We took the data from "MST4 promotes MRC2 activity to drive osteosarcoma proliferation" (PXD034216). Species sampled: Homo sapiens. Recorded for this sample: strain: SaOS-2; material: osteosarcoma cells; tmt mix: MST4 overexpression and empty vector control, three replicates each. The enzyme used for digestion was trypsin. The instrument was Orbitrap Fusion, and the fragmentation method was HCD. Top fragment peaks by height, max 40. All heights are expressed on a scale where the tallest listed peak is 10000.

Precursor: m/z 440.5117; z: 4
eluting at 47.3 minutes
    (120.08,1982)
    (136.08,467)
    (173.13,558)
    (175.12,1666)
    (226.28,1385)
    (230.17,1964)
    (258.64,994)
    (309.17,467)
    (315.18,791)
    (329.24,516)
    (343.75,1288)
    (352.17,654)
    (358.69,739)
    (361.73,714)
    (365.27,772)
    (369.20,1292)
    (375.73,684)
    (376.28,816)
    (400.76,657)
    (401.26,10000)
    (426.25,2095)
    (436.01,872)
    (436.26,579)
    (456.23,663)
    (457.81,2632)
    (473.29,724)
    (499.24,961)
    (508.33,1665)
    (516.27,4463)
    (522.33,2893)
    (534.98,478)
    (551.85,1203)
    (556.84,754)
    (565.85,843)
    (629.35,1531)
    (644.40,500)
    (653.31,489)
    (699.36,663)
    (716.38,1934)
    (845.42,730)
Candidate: (+229.16)-VK(+229.16)DLESLFH(+57.02)R (90%)
Theoretical neutral mass: 1758.0194 Da; Explained intensity: 75%; Backbone bonds with an ion: 9 of 9; Organism: Homo sapiens; Measured neutral mass: 1758.018 Da; Order not fixed by the main ion series: none
Annotation:
- F immonium, 120.08
- y_1, 175.12
- tag ion, 230.17
- y_3 2+, 258.64
- y_4 2+, 315.18
- b_1, 329.24
- b_2 2+, 343.75
- y_2-NH3, 352.17
- y_5 2+, 358.69
- y_2, 369.20
- b_3 2+, 401.26
- p-H2O 4+, 436.01
- p-NH3 4+, 436.26
- b_4 2+, 457.81
- K(+229.16)D internal, 473.29
- y_3-NH3, 499.24
- y_3, 516.27
- b_5 2+, 522.33
- b_6-H2O 2+, 556.84
- b_6 2+, 565.85
- y_4, 629.35
- y_5-NH3, 699.36
- y_5, 716.38
- y_6, 845.42